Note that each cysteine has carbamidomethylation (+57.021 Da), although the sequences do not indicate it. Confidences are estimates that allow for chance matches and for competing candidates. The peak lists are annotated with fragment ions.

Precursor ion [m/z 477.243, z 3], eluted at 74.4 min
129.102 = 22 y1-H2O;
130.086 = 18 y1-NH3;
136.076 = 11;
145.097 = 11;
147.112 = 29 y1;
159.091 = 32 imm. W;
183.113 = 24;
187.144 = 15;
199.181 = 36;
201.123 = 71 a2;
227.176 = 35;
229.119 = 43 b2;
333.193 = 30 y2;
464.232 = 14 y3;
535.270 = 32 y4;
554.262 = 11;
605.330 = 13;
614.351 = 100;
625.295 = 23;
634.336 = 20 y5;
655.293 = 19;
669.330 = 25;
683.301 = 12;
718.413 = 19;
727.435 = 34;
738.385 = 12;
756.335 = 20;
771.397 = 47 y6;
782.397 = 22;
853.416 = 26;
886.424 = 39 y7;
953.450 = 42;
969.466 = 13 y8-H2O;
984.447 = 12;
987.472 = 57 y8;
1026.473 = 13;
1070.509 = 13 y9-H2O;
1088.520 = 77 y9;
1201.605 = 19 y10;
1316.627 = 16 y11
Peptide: LDLTTDHVAMWK
Confidence: 99%
Lower-ranked matches: none in contention
Modified residues: none
Chemical formula: C64H100N16O19S
Theoretical neutral mass: 1428.7071 Da
Backbone bonds with an ion: 11 of 11
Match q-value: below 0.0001
Protein match: NADP-dependent oxidoreductase domain-containing protein (g.21769, A0A1B6EW77)
Location: 48-59
Observed mass: 1428.707 Da
Order not fixed by the main ion series: none

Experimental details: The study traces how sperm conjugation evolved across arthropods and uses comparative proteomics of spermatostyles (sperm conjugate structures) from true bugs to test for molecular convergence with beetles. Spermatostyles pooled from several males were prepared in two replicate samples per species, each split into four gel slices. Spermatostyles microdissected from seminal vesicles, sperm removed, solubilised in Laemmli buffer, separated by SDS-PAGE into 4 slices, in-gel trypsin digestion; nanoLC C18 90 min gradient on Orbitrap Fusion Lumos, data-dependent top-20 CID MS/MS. Recorded for this sample: organism: Cuerna striata; material: spermatostyles (pooled from several males); extract: SDS-PAGE gel slice, in-gel tryptic digest; fraction: gel slice 2. The digesting enzyme was trypsin. The experiment used Orbitrap Fusion Lumos as its mass spectrometer.